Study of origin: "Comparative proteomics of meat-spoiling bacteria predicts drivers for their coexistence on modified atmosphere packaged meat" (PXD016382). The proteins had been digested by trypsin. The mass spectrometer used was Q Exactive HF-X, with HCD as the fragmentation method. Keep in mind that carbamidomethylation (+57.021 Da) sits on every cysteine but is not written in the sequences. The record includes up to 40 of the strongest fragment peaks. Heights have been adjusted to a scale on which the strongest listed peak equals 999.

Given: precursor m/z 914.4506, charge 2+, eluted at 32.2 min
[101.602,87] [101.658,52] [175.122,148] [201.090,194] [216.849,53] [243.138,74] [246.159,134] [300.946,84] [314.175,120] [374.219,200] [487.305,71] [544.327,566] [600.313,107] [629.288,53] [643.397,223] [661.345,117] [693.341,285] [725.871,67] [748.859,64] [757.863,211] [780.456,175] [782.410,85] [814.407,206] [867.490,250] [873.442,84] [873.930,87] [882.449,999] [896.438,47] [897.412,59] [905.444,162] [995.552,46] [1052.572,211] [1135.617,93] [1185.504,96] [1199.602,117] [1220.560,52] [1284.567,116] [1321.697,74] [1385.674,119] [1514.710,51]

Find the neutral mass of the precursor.
Evaluating 2 × (m/z − 1.00728) gives 1826.887 Da.

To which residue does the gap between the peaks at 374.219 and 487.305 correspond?
The two peaks differ by 113.086; this matches leucine or isoleucine (L/I), residue mass 113.084.

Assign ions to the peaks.
175.122 [y(1)] | 246.159 [y(2)] | 374.219 [y(3)] | 487.305 [y(4)] | 544.327 [y(5)] | 643.397 [y(6)] | 780.456 [y(7)] | 867.490 [y(8)] | 995.552 [y(9)] | 1052.572 [y(10)] | 1199.602 [y(11)] | 600.313 [y(11)^2] | 1385.674 [y(13)] | 693.341 [y(13)^2] | 1514.710 [y(14)] | 757.863 [y(14)^2] | 814.407 [y(15)^2] | 201.090 [b(2)] | 314.175 [b(3)] | 629.288 [b(6)] | 1185.504 [b(11)] | 1284.567 [b(12)] | 1135.617 [y(11)-CH4SO] | 661.345 [y(13)-CH4SO^2] | 748.859 [y(14)-H2O^2] | 782.410 [y(15)-CH4SO^2] | 897.412 [b(9)-CH4SO] | 882.449 [p-CH4SO^2] | 905.444 [p-H2O^2] | 243.138 [internal-EI]

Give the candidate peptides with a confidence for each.
AEIEGEM(ox)GQSHVGLQAR [0.99]